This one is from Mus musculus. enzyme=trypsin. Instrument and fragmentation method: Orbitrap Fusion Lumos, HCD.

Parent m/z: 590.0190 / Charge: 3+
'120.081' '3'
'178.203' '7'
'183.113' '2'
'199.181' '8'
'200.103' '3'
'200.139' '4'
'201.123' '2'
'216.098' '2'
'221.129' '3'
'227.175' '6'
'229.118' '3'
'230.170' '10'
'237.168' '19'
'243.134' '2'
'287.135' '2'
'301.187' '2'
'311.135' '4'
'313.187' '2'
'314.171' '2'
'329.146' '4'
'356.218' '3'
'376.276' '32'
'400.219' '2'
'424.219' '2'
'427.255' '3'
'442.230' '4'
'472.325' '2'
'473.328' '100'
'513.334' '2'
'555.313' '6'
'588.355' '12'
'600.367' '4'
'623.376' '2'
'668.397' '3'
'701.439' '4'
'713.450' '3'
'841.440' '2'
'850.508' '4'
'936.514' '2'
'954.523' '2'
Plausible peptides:
1) LLEAQIATGGIIDPK[+229.1629] (0.99)
Modified residues: a TMT 6/10/11-plex tag on K15 | Monoisotopic mass: 1767.0345 Da | Precursor error: +0.4 ppm | Intensity explained: 85% | Cleavages seen: 10 of 14 | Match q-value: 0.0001 | Protein match: Desmoplakin (Dsp, E9Q557) | Location: 2379-2393 | Order not fixed by the main ion series: A7-G10
Peak annotations:
'120.081' '3' "unknown"
'178.203' '7' "unknown"
'183.113' '2' "unknown"
'199.181' '8' "a2+"
'200.103' '3' "internal-AQ"
'200.139' '4' "unknown"
'201.123' '2' "internal-ID-CO"
'216.098' '2' "internal-TGG"
'221.129' '3' "unknown"
'227.175' '6' "b2+"
'229.118' '3' "internal-ID"
'230.170' '10' "cleaved tag"
'237.168' '19' "y2++"
'243.134' '2' "internal-LE"
'287.135' '2' "internal-ATGG"
'301.187' '2' "unknown"
'311.135' '4' "internal-EAQ-H2O"
'313.187' '2' "internal-AQI"
'314.171' '2' "internal-LEA"
'329.146' '4' "internal-EAQ"
'356.218' '3' "b3+"
'376.276' '32' "y1+"
'400.219' '2' "unknown"
'424.219' '2' "unknown"
'427.255' '3' "b4+"
'442.230' '4' "internal-LEAQ"
'472.325' '2' "unknown"
'473.328' '100' "y2+"
'513.334' '2' "unknown"
'555.313' '6' "b5+"
'588.355' '12' "y3+"
'600.367' '4' "unknown"
'623.376' '2' "unknown"
'668.397' '3' "b6+"
'701.439' '4' "y4+"
'713.450' '3' "unknown"
'841.440' '2' "unknown"
'850.508' '4' "unknown"
'936.514' '2' "b10-H2O+"
'954.523' '2' "b10+"